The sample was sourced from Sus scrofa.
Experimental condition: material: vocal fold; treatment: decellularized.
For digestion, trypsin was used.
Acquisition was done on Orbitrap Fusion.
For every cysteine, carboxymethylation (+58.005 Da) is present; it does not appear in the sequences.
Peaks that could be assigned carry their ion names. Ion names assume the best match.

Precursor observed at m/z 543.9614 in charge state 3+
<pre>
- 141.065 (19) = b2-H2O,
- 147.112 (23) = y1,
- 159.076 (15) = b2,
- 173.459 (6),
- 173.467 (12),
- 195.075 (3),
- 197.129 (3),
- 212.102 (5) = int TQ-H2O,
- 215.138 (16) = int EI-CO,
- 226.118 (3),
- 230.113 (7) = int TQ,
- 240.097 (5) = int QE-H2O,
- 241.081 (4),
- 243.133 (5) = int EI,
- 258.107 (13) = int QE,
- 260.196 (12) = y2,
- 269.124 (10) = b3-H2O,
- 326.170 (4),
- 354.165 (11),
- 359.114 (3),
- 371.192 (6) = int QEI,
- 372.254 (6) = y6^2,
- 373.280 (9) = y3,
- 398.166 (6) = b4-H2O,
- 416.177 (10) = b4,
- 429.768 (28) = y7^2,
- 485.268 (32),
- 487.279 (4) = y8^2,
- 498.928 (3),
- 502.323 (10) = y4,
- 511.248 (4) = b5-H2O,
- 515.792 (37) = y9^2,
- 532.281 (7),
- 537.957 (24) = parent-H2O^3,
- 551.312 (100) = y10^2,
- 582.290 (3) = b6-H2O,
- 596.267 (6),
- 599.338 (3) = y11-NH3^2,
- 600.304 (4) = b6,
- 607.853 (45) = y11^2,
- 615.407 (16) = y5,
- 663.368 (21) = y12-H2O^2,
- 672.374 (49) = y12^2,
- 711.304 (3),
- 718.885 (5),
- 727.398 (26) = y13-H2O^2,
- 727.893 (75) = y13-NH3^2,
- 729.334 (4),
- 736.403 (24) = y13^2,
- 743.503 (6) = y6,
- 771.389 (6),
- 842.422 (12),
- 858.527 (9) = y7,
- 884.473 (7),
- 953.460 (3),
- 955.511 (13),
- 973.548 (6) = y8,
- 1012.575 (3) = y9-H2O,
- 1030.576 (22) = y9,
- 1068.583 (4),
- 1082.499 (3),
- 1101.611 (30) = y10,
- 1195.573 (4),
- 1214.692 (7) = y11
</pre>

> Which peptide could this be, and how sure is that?
GTQEIAGDDKIELIK
Estimated confidence: 99%

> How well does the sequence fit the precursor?
The theoretical value, m/z 543.9613, yields a relative error of +0.2 ppm.

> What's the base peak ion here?
What appears at m/z 551.312 is y10^2, namely the last 10 residues (AGDDKIELIK), charge 2+.

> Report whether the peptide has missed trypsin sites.
The number of missed sites is 1: after K10.